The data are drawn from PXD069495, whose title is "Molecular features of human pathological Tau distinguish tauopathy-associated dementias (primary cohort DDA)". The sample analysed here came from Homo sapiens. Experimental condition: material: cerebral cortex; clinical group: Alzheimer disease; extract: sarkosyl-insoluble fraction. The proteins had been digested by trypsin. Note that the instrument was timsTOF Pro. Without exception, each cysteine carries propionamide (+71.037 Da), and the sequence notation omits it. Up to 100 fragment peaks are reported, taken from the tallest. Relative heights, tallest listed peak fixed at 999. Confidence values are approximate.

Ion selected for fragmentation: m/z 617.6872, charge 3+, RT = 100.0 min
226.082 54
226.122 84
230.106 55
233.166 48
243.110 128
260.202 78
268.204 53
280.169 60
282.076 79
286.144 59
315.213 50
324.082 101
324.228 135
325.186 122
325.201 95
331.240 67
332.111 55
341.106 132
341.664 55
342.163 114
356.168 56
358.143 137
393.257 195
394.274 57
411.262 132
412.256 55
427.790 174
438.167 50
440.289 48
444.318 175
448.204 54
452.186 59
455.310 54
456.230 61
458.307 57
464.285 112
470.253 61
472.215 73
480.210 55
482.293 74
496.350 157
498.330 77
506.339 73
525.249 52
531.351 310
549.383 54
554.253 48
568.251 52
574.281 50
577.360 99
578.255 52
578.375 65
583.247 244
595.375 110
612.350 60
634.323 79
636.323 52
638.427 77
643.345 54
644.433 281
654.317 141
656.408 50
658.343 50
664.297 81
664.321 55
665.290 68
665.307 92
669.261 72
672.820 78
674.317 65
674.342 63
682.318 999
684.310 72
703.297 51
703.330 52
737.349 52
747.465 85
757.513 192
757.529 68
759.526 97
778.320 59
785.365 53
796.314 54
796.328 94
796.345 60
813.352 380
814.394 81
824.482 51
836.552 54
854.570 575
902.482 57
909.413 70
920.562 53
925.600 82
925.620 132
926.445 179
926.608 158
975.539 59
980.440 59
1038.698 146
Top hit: NQDPQVMLAPLISIALK, probability 99%
Modifications: none
Monoisotopic mass: 1850.0336 Da
Matched intensity: 51%
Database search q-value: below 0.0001
From protein: Phosphoglucomutase-1 (PGM1, P36871)
Position in protein: 529-545
Taxon: Homo sapiens
Measured neutral mass: 1850.040 Da
Termini: one end was not made by the enzyme
Order not shown by the fragments: N1-Q2, P4-Q5, A15-K17
Peak labels: 331.24 -> y3; 444.32 -> y4; 531.35 -> y5; 644.43 -> y6; 757.51 -> y7; 854.57 -> y8; 427.79 -> y8²⁺; 925.60 -> y9; 1038.70 -> y10; 747.47 -> y14²⁺; 243.11 -> b2; 583.25 -> b5; 682.32 -> b6; 813.35 -> b7; 926.45 -> b8; 836.55 -> y8-H2O; 226.08 -> b2-NH3; 341.11 -> b3-NH3; 438.17 -> b4-NH3; 664.30 -> b6-H2O; 665.29 -> b6-NH3; 796.33 -> b7-NH3; 909.41 -> b8-NH3; 980.44 -> b9-NH3; 654.32 -> a6; 785.37 -> a7; 324.23 -> internal-PLI; 325.19 -> internal-PQV; 411.26 -> internal-PLIS; 456.23 -> internal-PQVM